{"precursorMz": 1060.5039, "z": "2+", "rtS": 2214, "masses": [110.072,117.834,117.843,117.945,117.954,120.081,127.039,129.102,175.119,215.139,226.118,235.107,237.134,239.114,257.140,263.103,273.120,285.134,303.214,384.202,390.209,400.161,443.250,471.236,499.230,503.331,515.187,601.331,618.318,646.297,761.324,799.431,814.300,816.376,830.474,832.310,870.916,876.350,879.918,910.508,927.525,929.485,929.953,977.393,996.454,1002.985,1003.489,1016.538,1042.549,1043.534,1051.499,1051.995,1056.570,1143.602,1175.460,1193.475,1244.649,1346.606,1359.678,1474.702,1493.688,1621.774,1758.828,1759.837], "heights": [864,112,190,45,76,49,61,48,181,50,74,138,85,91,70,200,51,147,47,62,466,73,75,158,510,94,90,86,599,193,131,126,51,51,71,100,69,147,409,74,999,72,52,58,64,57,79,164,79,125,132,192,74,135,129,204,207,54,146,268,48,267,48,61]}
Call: DFVHFDDTSEPPTETVRK
Reliability: 99%
Precursor mass error: +3.5 ppm
Matched intensity: 68%
Protein match: Alpha-2-macroglobulin (A2M, Q7SIH1)
Residues: 718-735
Peak labels: y(8) at 927.525, imm H at 110.072, b(4) at 499.230, y(15)(2+) at 879.918, y(13) at 1474.702, y(14) at 1621.774, y(11) at 1244.649, b(10) at 1193.475, b(2) at 263.103, b(5) at 646.297, precursor-NH3(2+) at 1051.995, a(4) at 471.236, b(7) at 876.350, HF internal at 285.134, y(12) at 1359.678, a(2) at 235.107, y(10) at 1143.602, precursor-H2O(2+) at 1051.499, b(6) at 761.324, b(10)-H2O at 1175.460, y(4) at 503.331, HFDD internal at 515.187, VH internal at 237.134, y(17)(2+) isotope at 1003.489, y(8)-NH3 at 910.508, y(9) at 1056.570, HFD internal at 400.161, y(7) at 830.474, HF-CO internal at 257.140, y(15)-H2O(2+) at 870.916, FVH internal at 384.202, y(15) isotope at 1759.837, b(8) at 977.393, y(17)(2+) at 1002.985, imm F at 120.081, y(15) at 1758.828, y(1)-H2O at 129.102, y(2) at 303.214

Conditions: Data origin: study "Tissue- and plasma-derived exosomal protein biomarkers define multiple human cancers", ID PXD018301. Organisms in this study: Homo sapiens and Mus musculus. Recorded for this sample: strain: 4T1 (breast cancer cell line); material: exosomes from cell culture supernatant; extract: sequential ultracentrifugation, tryptic digest. The peptides come from proteins digested with trypsin. Acquired with HCD fragmentation.